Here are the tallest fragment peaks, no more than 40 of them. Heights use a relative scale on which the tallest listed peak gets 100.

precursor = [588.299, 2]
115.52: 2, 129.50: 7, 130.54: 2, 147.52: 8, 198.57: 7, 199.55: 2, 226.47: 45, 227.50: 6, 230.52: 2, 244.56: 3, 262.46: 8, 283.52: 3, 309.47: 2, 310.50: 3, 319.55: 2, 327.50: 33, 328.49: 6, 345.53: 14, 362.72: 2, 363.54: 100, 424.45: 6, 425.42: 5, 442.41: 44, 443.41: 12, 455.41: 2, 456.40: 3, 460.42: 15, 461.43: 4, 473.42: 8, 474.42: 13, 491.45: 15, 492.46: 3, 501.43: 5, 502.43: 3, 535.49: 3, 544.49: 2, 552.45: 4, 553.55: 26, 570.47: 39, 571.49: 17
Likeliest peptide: KTDKNPEESK [90%]
Mods: none | Matched intensity: 35% | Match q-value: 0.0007 | From protein: Lymphatic vessel endothelial hyaluronic acid receptor 1 (LYVE1, Q9Y5Y7) | Residues: 299-308 | Observed mass: 1174.583 Da | Order taken from the database: K1-T2, N5-E7, E8-S9
Ions assigned: y3 363.54, b3-H2O 327.50, b3 345.53, y1 147.52, b4 473.42, b4-NH3 456.40, b4-H2O 455.41, b2 230.52

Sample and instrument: Taxon: Homo sapiens. CSF (1 mL) taken before anesthetic administration, centrifuged within one hour, stored at -80 °C; label-free LC-MS/MS on an Orbitrap Fusion Lumos. The sample: material: cerebrospinal fluid; clinical group: preeclampsia. The digestion used trypsin. The instrument used was Orbitrap Fusion Lumos. MS2 resolution: low (0.5 m/z tolerance).